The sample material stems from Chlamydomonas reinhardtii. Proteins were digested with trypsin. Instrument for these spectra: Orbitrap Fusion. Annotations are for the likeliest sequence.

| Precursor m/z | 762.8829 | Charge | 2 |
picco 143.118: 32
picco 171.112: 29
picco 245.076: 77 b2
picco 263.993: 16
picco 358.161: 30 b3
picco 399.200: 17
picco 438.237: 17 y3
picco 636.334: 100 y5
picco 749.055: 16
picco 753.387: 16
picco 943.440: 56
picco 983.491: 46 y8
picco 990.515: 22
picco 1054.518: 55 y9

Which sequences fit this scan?
EDLLASM[+15.9949]LPTYQK, 0.99

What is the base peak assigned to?
The peak at m/z 636.334 belongs to y5, i.e. the last 5 residues (PTYQK), charge 1+.

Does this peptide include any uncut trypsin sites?
Missed cleavages: none.